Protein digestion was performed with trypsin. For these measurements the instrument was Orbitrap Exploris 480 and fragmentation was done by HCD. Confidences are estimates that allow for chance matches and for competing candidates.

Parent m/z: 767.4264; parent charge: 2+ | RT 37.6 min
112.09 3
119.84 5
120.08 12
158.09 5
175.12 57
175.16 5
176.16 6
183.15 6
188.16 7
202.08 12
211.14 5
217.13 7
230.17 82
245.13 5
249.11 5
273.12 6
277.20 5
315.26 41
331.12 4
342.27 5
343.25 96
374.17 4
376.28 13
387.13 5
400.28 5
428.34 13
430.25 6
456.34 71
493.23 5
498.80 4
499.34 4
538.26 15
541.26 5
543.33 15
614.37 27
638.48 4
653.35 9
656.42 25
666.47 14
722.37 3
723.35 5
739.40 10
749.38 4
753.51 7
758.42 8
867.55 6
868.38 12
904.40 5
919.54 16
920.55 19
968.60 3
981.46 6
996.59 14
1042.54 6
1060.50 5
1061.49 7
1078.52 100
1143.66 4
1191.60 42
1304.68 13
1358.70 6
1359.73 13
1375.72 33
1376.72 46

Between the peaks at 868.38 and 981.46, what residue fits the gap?
Taking the difference yields 113.08, in agreement with leucine or isoleucine (L/I), residue mass 113.08.

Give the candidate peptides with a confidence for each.
(tmt)-LLPISNEFTDR
Probability: 99%
Competing matches: -

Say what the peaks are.
1078.52: y9; 343.25: b1; 230.17: whole tag; 456.34: b2; 175.12: y1; 1191.60: y10; 315.26: a1; 538.26: y4; 666.47: b4; 996.59: b7; 1359.73: b10; 428.34: a2; 120.08: imm. F; 868.38: y7; 758.42: p-H2O++; 753.51: b5; 1061.49: y9-NH3; 183.15: int LP-CO; 867.55: b6; 981.46: y8; 273.12: y2-NH3; 541.26: int PISNE; 158.09: y1-NH3; 211.14: int LP; 1060.50: y9-H2O; 1143.66: b8; 374.17: y3-NH3; 638.48: a4; 331.12: int SNE; 112.09: imm. R-NH3; 968.60: a7

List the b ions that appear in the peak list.
b1, b2, b4, b5, b6, b7, b8 and b10.

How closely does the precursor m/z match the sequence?
From the calculated m/z, 767.4274, an error of -1.2 ppm follows.

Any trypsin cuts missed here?
Count: 0.

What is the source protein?
Type VI secretion system baseplate subunit TssK (EU348_11190, A0A411DMX4, Chryseobacterium indologenes), residues 49 to 59.